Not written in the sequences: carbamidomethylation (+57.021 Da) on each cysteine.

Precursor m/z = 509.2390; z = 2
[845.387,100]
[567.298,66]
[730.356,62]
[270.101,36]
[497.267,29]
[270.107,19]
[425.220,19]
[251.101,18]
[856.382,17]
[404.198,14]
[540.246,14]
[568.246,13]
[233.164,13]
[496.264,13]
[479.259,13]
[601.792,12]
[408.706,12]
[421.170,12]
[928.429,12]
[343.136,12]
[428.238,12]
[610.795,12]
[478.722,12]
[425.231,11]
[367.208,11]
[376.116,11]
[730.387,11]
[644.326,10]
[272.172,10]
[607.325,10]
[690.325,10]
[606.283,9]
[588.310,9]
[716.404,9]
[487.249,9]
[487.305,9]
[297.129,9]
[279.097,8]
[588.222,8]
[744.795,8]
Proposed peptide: ATDYAAFMK
Assignment confidence: firm
Formula: C46H68N10O14S | Bonds covered: 5 of 8 | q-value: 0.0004 | From protein: Chitooligosaccharide deacetylase (CCNA_01180, A0A0H3C7H9) | Location: 356-364 | Neutral mass: 1016.463 Da | Residues the ladder does not order: A1-T2, F7-K9
Peak annotations: 251.101 [int. DY-CO], 270.107 [b3-H2O], 279.097 [int. DY], 421.170 [int. DYAA], 425.220 [y3], 496.264 [y4], 567.298 [y5], 730.356 [y6], 845.387 [y7], 928.429 [y8-H2O]

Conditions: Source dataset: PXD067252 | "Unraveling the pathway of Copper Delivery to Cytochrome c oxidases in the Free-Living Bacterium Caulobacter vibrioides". Source species: Caulobacter vibrioides NA1000. Experimental condition: strain: NA1000; material: whole cells. enzyme=trypsin. Data were collected on timsTOF Pro.